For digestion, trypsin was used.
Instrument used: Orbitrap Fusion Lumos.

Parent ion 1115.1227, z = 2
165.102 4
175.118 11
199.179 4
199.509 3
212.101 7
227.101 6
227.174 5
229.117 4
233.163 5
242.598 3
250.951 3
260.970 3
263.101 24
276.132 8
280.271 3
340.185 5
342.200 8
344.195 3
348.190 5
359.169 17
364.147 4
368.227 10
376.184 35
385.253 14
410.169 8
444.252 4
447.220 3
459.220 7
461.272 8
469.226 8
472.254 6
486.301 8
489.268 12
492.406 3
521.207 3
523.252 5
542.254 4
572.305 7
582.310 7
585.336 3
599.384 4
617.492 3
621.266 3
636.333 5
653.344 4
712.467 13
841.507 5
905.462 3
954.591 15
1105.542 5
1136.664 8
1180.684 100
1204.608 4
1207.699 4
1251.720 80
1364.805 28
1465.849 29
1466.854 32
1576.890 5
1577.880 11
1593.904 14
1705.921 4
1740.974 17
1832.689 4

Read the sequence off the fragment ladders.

The precursor ion (m/z 1115.1227, charge 2+) has a neutral mass of 2228.231 Da.

y series, reading in from the C-terminus, initial value water plus a proton (19.018):
y1 175.118: +156.100 = R
y3 385.253: +210.135 = perhaps L/I + P (order unknown)
y4 486.301: +101.048 = T
y5 599.384: +113.083 = L/I
y6 712.467: +113.083 = L/I
y7 841.507: +129.040 = E
y8 954.591: +113.084 = L/I
y10 1180.684: +226.093 = perhaps E + P (order unknown)
y11 1251.720: +71.036 = A
y12 1364.805: +113.085 = L/I
y13 1465.849: +101.044 = T
y14 1593.904: +128.055 = Q
y15 1740.974: +147.070 = F
From: last y ion; to: whole peptide (MH+); difference: 488.26 = an unresolved gap

b ladder (N-terminus first), start = proton (1.007):
b2 263.101: +262.094 = perhaps D + F, or M + M (order unknown)
b3 376.184: +113.083 = L/I
b4 489.268: +113.084 = L/I
b5 636.333: +147.065 = F

Partial sequence: [262.094 Da]LLFQTLA[226.093 Da]LELLT[210.135 Da]R. L is written for L/I.

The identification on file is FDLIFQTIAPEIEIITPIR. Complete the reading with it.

262.094 = FD (calculated 262.095)
226.093 = PE (calculated 226.095)
210.135 = PI (calculated 210.137)
The whole peptide comes to 2228.246 Da, against 2228.231 measured.

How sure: near certain
Ions assigned:
y1 175.118
internal-LI-28 199.179
internal-PE 227.101
internal-LI 227.174
internal-DL 229.117
b2 263.101
internal-FQ 276.132
internal-PEI 340.185
internal-DLI 342.200
a3 348.190
y3-17 368.227
b3 376.184
y3 385.253
a4 461.272
internal-PEIE 469.226
y4 486.301
b4 489.268
internal-PEIEI 582.310
y5 599.384
b5 636.333
y6 712.467
y7 841.507
y8 954.591
y10 1180.684
y11 1251.720
y12 1364.805
y13 1465.849
y13 isotope 1466.854
y14-17 1576.890
y14 1593.904
y15 1740.974